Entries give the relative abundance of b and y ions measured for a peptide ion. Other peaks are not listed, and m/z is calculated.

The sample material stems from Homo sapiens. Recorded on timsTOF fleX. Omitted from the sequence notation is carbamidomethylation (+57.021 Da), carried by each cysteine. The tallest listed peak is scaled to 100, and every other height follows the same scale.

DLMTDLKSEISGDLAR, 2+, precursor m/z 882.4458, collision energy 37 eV
359.240 43 y3
461.206 29 b4
576.233 45 b5
618.321 51 y6
731.405 41 y7
817.412 8 b7
860.447 42 y8
904.444 25 b8
947.479 100 y9
1033.487 54 b9
1075.574 64 y10
1146.571 62 b10
1188.658 17 y11

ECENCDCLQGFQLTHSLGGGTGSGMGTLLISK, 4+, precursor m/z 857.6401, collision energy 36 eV
290.081 9 b2
347.229 42 y3
460.313 46 y4
503.784 77 y10++
532.294 60 y11++
533.166 56 b4
573.397 61 y5
582.818 90 y12++
668.350 56 y15++
674.445 33 y6
693.197 37 b5
731.466 100 y7
808.224 49 b6
862.507 39 y8
919.528 76 y9
946.872 43 b15++
968.254 52 b7
1006.560 51 y10
1008.033 47 y21++
1046.930 58 b17++
1063.582 63 y11
1075.440 37 b18++
1081.338 11 b8
1103.951 46 b19++
1110.078 60 y23++
1174.107 42 y24++
1182.986 60 b21++
1211.496 47 b22++
1266.418 42 b10
1283.523 49 b24++
1310.665 30 y26++

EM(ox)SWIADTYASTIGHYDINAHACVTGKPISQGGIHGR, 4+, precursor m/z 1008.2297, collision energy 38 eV
550.197 44 b4
654.363 80 y13++
663.281 62 b5
811.417 31 y8
924.501 35 y9
1021.554 100 y10

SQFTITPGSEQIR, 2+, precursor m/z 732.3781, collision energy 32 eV
363.166 29 b3
577.298 58 b5
632.336 51 y5
678.346 65 b6
689.358 48 y6
775.398 42 b7
786.410 88 y7
832.420 54 b8
887.458 31 y8
1000.542 100 y9
1101.590 59 y10
1248.658 11 y11

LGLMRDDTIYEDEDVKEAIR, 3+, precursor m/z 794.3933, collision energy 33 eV
537.775 100 y9++
616.378 18 y5
801.392 35 b7
830.473 54 y7
902.440 27 b8
959.516 8 y8
1015.524 38 b9
1178.587 42 b10
1203.585 28 y10

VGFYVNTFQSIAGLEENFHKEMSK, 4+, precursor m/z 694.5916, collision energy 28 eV
467.229 38 b4
494.228 48 y4
566.297 48 b5
575.271 41 y9++
622.323 18 y5
639.793 40 y10++
680.340 22 b6
696.335 49 y11++
724.846 28 y12++
759.382 17 y6
760.364 100 y13++
781.388 23 b7
816.906 36 y14++
860.422 35 y15++
924.451 65 y16++
928.456 35 b8
997.986 34 y17++
1056.515 24 b9
1143.547 28 b10
1155.065 12 y20++

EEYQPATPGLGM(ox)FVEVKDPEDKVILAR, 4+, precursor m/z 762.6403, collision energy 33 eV
259.092 60 b2
359.240 54 y3
407.761 96 y7++
422.156 55 b3
472.324 100 y4
520.809 93 y9++
550.214 96 b4
571.393 41 y5
647.267 64 b5
691.904 67 y12++
699.488 48 y6
718.304 60 b6
756.425 50 y13++
805.959 64 y14++
814.515 50 y7
819.352 65 b7
879.493 48 y15++
943.557 51 y8
981.522 49 y17++
1004.472 61 b18++
1038.064 62 y18++
1040.610 19 y9
1066.575 73 y19++
1086.510 53 b10
1115.101 83 y20++
1155.637 39 y10
1283.732 32 y11
1290.567 11 b12
1382.800 9 y12

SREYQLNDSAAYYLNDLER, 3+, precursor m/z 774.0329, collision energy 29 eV
380.203 39 y6++
417.246 22 y3
461.735 46 y7++
503.733 38 b8++
532.273 30 y4
536.246 37 b4
543.267 100 y8++
547.249 74 b9++
578.785 48 y9++
582.768 29 b10++
614.304 23 y10++
618.286 29 b11++
646.315 53 y5
664.305 40 b5
699.818 56 b12++
759.400 75 y6
772.355 34 y13++
777.389 27 b6
781.350 42 b13++
837.892 33 b14++
891.432 58 b7
894.913 49 b15++
922.463 38 y7
952.427 45 b16++
1006.459 17 b8
1085.526 22 y8
1093.491 7 b9
1156.563 29 y9
1164.528 11 b10
1227.600 11 y10
1235.565 37 b11
1398.628 11 b12

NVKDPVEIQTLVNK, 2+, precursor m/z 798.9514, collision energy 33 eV
360.224 15 y3
457.241 75 b4
574.356 92 y5
653.362 72 b6
895.488 100 b8
944.541 85 y8
1140.662 15 y10
1255.689 46 y11

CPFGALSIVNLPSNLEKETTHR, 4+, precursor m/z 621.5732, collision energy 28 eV
646.302 52 b6
656.336 91 y11++
712.878 38 y12++
733.334 24 b7
769.900 100 y13++
846.418 36 b8
945.486 57 b9

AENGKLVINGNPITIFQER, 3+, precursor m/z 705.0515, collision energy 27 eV
432.220 68 y3
502.282 64 y8++
555.799 86 b11++
579.289 57 y4
604.325 73 b12++
660.867 100 b13++
692.373 47 y5
711.391 87 b14++
793.420 64 y6
825.483 40 b8
900.012 83 y16++
906.504 91 y7
939.526 37 b9
957.034 62 y17++
996.547 46 b10
1003.557 63 y8
1110.590 58 b11
1117.600 40 y9
1174.621 51 y10